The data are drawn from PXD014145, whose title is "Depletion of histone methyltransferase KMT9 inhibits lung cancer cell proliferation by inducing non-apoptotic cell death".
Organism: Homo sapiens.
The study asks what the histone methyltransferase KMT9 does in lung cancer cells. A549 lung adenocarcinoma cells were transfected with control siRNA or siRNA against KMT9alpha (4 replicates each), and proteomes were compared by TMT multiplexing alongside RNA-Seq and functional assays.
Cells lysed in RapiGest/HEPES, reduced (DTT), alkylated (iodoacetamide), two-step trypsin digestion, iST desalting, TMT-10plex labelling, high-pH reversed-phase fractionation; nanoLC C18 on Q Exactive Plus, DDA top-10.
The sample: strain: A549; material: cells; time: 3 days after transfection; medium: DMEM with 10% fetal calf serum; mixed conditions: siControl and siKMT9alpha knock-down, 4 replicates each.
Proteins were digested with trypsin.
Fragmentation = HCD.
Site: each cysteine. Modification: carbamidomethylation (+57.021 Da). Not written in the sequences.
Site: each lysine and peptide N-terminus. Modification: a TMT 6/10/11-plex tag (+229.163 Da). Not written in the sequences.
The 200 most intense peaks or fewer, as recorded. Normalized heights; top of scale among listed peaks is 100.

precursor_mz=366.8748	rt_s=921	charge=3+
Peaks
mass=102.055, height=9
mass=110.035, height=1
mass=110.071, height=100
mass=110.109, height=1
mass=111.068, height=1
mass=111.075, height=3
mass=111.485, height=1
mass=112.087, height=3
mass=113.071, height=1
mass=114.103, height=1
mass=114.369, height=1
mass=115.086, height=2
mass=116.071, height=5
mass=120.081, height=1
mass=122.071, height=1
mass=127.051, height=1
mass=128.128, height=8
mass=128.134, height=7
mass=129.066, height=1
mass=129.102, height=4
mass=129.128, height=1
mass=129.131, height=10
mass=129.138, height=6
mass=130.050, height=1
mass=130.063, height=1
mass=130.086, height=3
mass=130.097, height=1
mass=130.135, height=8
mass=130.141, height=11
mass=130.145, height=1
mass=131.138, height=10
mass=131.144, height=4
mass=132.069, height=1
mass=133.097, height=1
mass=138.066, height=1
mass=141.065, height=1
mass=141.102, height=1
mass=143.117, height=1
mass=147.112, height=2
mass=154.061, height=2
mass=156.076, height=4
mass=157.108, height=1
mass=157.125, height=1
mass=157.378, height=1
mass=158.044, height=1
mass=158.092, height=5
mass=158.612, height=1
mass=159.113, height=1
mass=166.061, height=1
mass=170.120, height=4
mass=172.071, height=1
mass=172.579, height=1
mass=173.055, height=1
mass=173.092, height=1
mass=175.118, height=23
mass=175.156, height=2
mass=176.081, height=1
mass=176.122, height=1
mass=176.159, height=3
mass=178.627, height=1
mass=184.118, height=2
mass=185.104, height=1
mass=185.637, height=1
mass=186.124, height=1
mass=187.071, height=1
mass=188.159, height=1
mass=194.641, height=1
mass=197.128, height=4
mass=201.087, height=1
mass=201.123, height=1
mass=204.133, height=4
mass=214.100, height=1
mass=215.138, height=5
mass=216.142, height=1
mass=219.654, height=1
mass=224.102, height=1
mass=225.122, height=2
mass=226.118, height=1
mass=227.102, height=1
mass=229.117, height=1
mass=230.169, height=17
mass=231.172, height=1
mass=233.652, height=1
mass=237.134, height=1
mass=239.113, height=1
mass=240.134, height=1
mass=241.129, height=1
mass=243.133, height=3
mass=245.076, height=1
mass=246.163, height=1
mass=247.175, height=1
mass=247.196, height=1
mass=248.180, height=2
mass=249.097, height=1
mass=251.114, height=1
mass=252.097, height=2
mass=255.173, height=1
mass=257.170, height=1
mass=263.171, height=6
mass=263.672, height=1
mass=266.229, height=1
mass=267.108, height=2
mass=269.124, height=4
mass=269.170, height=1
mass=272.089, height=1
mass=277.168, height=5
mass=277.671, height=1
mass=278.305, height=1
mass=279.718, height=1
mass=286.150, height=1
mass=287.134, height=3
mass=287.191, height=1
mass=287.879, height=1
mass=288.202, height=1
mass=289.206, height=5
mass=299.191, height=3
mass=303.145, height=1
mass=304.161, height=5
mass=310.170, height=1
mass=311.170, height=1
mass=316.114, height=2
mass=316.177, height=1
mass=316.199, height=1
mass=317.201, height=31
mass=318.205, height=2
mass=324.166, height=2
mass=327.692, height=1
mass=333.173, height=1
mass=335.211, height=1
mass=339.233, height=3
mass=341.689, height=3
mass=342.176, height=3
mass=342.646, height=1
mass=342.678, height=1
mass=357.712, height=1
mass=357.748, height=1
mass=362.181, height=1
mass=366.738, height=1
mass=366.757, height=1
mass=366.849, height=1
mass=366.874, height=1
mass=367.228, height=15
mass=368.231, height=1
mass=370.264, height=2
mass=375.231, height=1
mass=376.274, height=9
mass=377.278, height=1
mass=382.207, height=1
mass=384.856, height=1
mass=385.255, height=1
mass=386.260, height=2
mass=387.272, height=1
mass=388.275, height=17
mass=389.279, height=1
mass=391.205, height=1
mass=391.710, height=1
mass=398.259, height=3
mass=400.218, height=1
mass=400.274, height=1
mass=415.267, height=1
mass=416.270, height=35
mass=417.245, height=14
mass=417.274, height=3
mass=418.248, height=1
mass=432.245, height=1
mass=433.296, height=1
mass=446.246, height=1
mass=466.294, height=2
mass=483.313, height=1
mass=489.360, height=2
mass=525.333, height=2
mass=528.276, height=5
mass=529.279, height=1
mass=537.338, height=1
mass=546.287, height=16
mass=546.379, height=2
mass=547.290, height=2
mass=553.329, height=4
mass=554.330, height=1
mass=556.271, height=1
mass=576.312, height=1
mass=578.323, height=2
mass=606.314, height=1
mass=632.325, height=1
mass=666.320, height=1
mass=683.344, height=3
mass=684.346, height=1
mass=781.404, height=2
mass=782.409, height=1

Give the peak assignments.
imm. E at 102.055, imm. H at 110.071, imm. H isotope at 111.075, imm. R-NH3 at 112.087, reporter at 128.128, reporter at 128.134, reporter at 129.128, reporter at 129.131, reporter at 129.138, reporter at 130.135, reporter at 130.141, reporter at 130.145, reporter at 131.138, reporter at 131.144, y1-H2O at 157.108, y1-NH3 at 158.092, y1 at 175.118, y1 isotope at 176.122, int. EL-CO at 215.138, int. EL-CO isotope at 216.142, int. EL-H2O at 225.122, cleaved tag at 230.169, cleaved tag isotope at 231.172, int. VH at 237.134, int. HE-CO at 239.113, int. EL at 243.133, int. HE-H2O at 249.097, int. HE at 267.108, b3^2 at 277.168, b3^2 isotope at 277.671, y2-H2O at 286.150, y2-NH3 at 287.134, a1 at 289.206, y2 at 304.161, b1 at 317.201, b1 isotope at 318.205, y5-H2O^2 at 333.173, b4^2 at 341.689, y5^2 at 342.176, y5^2 isotope at 342.678, precursor^3 at 366.874, a2 at 388.275, a2 isotope at 389.279, b2-H2O at 398.259, y3-NH3 at 400.218, b2 at 416.270, y3 at 417.245, b2 isotope at 417.274, y3 isotope at 418.248, a3 at 525.333, y4-H2O at 528.276, y4-H2O isotope at 529.279, y4 at 546.287, y4 isotope at 547.290, b3 at 553.329, b3 isotope at 554.330, y5-NH3 at 666.320, y5 at 683.344, y5 isotope at 684.346

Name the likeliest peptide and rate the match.
SVHELER (99%)